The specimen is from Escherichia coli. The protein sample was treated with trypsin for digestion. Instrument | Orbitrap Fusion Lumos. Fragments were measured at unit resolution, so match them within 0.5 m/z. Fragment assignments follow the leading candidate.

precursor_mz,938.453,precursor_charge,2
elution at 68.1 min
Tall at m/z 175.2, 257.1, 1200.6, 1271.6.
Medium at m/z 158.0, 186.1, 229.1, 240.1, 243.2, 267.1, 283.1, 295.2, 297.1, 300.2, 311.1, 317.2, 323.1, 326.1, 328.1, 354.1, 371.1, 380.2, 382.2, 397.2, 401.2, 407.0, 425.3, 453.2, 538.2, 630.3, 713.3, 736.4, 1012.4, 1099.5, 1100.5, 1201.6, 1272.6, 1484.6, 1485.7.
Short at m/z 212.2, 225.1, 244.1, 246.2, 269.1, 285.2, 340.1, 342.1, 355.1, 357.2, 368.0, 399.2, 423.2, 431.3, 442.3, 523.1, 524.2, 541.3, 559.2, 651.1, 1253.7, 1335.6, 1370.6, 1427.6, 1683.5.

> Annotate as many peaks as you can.
175.2 y1
246.2 y2
317.2 y3
431.3 y4
559.2 y5
630.3 y6
1335.6 y13
257.1 b3
328.1 b4
442.3 b6
541.3 b7
713.3 b9
1099.5 b13
158.0 y1-NH3
240.1 b3-NH3
311.1 b4-NH3
425.3 b6-NH3
1427.6 b16-H2O
357.2 a5
229.1 a3 or y2-NH3
300.2 a4 or y3-NH3
1100.5 b13 iso1

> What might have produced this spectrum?
  AANAGGVATSGLEM(+15.99)AQNAAR - near certain

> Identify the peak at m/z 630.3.
m/z: 630.3 | Ion: y6 | Description: the last 6 residues (AQNAAR), charge 1+

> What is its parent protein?
NADP-specific glutamate dehydrogenase (gdhA, P00370), residues 371 to 390.